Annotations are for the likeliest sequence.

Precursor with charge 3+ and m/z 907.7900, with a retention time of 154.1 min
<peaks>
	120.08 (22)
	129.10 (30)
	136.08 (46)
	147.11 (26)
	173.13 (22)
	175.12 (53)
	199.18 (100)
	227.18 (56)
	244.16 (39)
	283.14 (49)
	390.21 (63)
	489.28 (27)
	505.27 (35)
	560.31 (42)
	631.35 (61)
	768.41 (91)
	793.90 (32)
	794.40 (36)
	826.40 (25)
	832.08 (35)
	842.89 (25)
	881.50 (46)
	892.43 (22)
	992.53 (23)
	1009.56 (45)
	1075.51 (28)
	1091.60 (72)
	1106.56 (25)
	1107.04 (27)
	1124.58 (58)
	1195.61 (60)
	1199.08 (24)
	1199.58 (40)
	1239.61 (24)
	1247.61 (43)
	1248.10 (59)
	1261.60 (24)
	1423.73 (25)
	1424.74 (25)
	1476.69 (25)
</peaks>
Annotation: 199.18 [a2]; 227.18 [b2]; 175.12 [y1]; 283.14 [PGQ internal]; 136.08 [Imm-Y]; 1247.61 [y21^2+]; 1199.58 [y20^2+ isotope]; 832.08 [y21^3+]; 1075.51 [y8]; 842.89 [y13^2+]; 1106.56 [y18^2+]; 1476.69 [y11]; 1261.60 [y9]; 1199.08 [y20^2+]; 892.43 [y14^2+]
Ranking: {"LLPGQSDLLVAHNTWNNYQHMLR isolated at M+1": "65%", "LLPGQ(deam)SDLLVAHNTWNNYQHMLR": "25%"}
Taxon: Homo sapiens
Precursor neutral mass: 2720.348 Da (M+1 peak)

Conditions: Organism: Homo sapiens. Conditions of this sample: run type: fraction series; strain: HEK293; material: cells; dose: 250 µg peptide; fraction: 06. Cleaved with trypsin. The technique used to fragment the peptides was HCD.